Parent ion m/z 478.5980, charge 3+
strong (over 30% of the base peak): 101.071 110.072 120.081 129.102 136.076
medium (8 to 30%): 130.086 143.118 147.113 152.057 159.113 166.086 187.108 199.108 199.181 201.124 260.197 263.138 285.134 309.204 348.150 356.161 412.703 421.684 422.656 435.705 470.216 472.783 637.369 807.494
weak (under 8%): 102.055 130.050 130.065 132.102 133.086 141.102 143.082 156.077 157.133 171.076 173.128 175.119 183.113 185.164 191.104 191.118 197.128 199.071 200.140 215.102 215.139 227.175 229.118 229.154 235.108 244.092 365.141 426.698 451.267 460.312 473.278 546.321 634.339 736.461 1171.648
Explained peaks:
147.113 → y1
260.197 → y2
460.312 → y4
736.461 → y6
807.494 → y7
472.783 → y8^2+
546.321 → y9^2+
244.092 → b2
129.102 → y1-H2O
130.086 → y1-NH3
101.071 → a1
173.128 → internal LS-CO
183.113 → internal LS-H2O
187.108 → internal DV-CO
199.181 → internal LL-CO
201.124 → internal LS
215.102 → internal DV
227.175 → internal LL
235.108 → internal AY
285.134 → internal FH
110.072 → immonium H
120.081 → immonium F
136.076 → immonium Y
Top candidate: [Carbamidomethyl]-ADVFHAYLSLLK
How sure: moderate, 65%
Other contenders: AD[Carbamidomethyl]VFHAYLSLLK, very low, 5%

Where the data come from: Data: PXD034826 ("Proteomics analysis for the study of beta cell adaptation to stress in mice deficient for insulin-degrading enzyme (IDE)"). Source species: Mus musculus. Recorded for this sample: strain: NOD; material: pancreatic islets. Digested with trypsin. Instrument | timsTOF. Fragment m/z values are singly charged equivalents where a charge could be assigned, and as recorded otherwise.